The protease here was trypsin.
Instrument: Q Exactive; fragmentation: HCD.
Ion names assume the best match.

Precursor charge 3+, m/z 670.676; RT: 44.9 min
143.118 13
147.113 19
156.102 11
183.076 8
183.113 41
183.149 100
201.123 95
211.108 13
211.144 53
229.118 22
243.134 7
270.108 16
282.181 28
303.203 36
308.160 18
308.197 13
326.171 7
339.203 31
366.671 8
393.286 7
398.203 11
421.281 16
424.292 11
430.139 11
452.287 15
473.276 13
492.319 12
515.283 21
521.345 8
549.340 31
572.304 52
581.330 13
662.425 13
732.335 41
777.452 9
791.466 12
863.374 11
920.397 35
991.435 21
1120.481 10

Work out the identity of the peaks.
y1 at 147.113, int PL-28 at 183.149, a2 at 201.123, b2-18 at 211.108, int PL at 211.144, b2 at 229.118, int IE at 243.134, int GPD at 270.108, int PIA at 282.181, y3 at 303.203, b3-18 at 308.160, int PLP at 308.197, b3 at 326.171, int PIAG at 339.203, y7^2+ at 366.671, int PLPI at 421.281, int C[Carbamidomethyl]GPD at 430.139, int PIAGI at 452.287, int PLPIA at 492.319, y5 at 515.283, int PLPIAG at 549.340, y6 at 572.304, int PIAGIE at 581.330, y7 at 732.335, b8 at 777.452, y8 at 863.374, y9 at 920.397, y10 at 991.435, y11 at 1120.481

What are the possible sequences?
- EVPLPIAGIEAGMC[Carbamidomethyl]GPDGVK [99%]

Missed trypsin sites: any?
No, none.